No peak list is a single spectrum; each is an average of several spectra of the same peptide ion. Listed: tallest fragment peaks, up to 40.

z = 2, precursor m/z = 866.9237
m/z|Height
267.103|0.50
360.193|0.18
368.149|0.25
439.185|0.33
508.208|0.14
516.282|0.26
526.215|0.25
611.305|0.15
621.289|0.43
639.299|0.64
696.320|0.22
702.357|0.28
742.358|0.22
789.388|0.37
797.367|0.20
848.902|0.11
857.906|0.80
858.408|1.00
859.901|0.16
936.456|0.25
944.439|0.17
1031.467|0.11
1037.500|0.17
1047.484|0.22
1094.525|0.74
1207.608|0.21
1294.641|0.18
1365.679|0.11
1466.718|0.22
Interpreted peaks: 267.103 -> b2, 360.193 -> y3, 368.149 -> b3, 439.185 -> b4, 508.208 -> b5-H2O, 516.282 -> y5, 526.215 -> b5, 611.305 -> a6, 621.289 -> b6-H2O, 639.299 -> b6, 696.320 -> b7, 702.357 -> y6, 789.388 -> y7, 797.367 -> b8, 857.906 -> p-H2O^2, 858.408 -> p-NH3^2, 936.456 -> y8, 944.439 -> b9, 1031.467 -> b10, 1037.500 -> y9, 1094.525 -> y10, 1207.608 -> y11, 1294.641 -> y12, 1365.679 -> y13, 1466.718 -> y14
First choice: HETASIGTFSWGVANR
Assignment confidence: firm
Close rivals: none
Formula: C76H113N23O24
Monoisotopic mass: 1731.8329 Da
Bond coverage: 11 of 15
Source protein: Glutamine synthetase, chloroplastic (GLN2, P25462)
Protein's organism: Zea mays
Residues the ladder does not order: H1-E2, G12-V13, A14-R16

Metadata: Source species: Zea mays. Note that fragmentation was by CID.